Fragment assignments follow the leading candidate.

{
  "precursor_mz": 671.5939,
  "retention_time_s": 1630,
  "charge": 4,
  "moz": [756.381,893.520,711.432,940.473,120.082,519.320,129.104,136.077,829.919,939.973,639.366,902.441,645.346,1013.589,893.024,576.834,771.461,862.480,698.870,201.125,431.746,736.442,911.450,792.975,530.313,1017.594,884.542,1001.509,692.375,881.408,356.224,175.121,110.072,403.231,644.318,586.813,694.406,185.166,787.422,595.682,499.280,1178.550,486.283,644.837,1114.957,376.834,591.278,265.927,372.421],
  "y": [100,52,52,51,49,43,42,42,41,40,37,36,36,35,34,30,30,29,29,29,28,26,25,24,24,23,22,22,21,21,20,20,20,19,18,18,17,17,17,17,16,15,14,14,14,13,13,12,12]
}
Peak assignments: immonium H (110.07) | immonium F (120.08) | immonium Y (136.08) | y1 (175.12) | y6++ (356.22) | b7++ (403.23) | b8++ (431.75) | y9++ (519.32) | y10++ (576.83) | b10++ (586.81) | b6 (692.38) | y6-NH3 (694.41) | y12++ (698.87) | y6 (711.43) | y13++ (756.38) | y14++ (829.92) | b8 (862.48) | y15-H2O++ (902.44) | y15++ (911.45)
Peptide matches:
1. HVRPMALGYFDEDDNLVPVSRPR (prob. 0.90)
Elemental formula: C118H183N35O35S
Error: +4.8 ppm
Intensity explained: 46%
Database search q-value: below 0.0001
Precursor neutral mass: 2682.346 Da
Stretches of unproven order: H1-A6, E12-D13, N15-V17, P18-P22
Likely also present: YIRPALGIEVDEQLNQR (3+, m/z 672.03): b4 (530.31) | b7 (771.46) | b8 (884.54) | y8 (1001.51) | b9 (1013.59)

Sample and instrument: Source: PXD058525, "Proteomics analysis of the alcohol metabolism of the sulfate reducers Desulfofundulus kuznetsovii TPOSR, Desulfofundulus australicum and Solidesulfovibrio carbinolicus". Recorded for this sample: material: cells; genotype: wild type; treatment: electron donor: ethanol; dose: 20 mM; medium: sulfate basal medium with cobalt and vitamin B12; time: mid-exponential phase. The digest was prepared with trypsin. Fragmentation was carried out by HCD, with Orbitrap Exploris 480 as the instrument.